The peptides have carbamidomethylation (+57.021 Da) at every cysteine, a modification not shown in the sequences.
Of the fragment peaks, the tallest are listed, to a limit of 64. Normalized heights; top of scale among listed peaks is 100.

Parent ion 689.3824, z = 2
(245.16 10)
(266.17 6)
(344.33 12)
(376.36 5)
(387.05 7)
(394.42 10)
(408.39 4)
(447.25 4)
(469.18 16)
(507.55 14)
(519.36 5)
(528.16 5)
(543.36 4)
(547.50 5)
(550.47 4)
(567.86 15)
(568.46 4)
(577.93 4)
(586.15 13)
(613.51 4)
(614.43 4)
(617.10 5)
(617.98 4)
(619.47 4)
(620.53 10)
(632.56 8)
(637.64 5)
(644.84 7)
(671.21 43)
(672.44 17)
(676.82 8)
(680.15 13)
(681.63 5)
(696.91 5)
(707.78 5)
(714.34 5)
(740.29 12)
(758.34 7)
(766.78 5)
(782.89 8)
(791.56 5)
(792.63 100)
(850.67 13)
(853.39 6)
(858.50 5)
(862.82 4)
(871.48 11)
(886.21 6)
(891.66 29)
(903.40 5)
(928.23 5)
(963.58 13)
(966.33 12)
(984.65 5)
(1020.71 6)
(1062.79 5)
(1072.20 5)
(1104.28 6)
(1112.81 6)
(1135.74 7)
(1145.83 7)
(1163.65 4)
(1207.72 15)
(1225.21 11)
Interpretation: EIDEVGDLLQLK(+6) - confident
Formula: C54[13C]6H102N14O22; Precursor error: +0.6 ppm; Matched intensity: 44%; Residues whose order the peaks leave open: E1-I2, G6-D7, L11-K12
Fragment annotation: 266.17 (y2), 376.36 (y3-H2O), 394.42 (y3), 469.18 (b4-H2O), 507.55 (y4), 586.15 (b5), 620.53 (y5), 740.29 (b7-H2O), 758.34 (b7), 792.63 (y7), 853.39 (b8-H2O), 871.48 (b8), 891.66 (y8), 984.65 (b9), 1020.71 (y9), 1112.81 (b10), 1135.74 (y10), 1207.72 (b11-H2O)

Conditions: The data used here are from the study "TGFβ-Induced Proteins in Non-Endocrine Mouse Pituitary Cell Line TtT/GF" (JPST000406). In terms of species, the sample is from Mus musculus. Sample details: strain: TtT/GF; material: cultured cells; silac mix: vehicle (light) and TGFβ (heavy); fraction: fraction 1. Digestion of the proteins employed trypsin. The instrument in this experiment was LTQ Orbitrap. Fragments were measured at unit resolution, so match them within 0.5 m/z.